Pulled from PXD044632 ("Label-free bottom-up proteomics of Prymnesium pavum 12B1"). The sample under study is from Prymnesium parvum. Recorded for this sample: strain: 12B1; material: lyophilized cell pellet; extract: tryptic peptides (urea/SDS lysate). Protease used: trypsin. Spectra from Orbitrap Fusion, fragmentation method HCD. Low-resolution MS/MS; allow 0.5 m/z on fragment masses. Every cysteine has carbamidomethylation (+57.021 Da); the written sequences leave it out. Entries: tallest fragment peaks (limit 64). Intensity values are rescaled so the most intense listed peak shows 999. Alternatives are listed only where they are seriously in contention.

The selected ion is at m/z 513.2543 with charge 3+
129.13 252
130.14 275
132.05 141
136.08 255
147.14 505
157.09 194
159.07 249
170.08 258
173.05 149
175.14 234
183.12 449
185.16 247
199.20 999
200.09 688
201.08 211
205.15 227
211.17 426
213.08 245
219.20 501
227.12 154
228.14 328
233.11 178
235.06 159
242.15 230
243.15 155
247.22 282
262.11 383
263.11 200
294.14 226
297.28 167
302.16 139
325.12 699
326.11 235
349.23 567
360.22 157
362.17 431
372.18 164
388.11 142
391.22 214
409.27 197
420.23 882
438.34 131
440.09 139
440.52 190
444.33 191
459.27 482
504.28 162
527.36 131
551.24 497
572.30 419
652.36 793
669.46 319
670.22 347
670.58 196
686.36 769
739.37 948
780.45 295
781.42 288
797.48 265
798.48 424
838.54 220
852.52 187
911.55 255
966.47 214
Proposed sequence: VFDPLNLSTMASDK (99%)
Monoisotopic mass: 1536.7494 Da
Precursor error: -5.4 ppm
Share of listed intensity explained: 43%
Backbone bonds with an ion: 12 of 13
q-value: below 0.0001
Source protein: Uncharacterized protein (AB1Y20_005366, A0AB34J3Y5)
Position in protein: 44-57
Protein's organism: Prymnesium parvum
Precursor neutral mass: 1536.741 Da
Matched peaks: y1 (147.14); y2 (262.11); y3 (349.23); y3++ (175.14); y4 (420.23); y5 (551.24); y6 (652.36); y7 (739.37); y8 (852.52); y9 (966.47); b2 (247.22); b3 (362.17); b4 (459.27); b5 (572.30); b6 (686.36); y1-H2O (129.13); y1-NH3 (130.14); b7-H2O++ (391.22); a2 (219.20)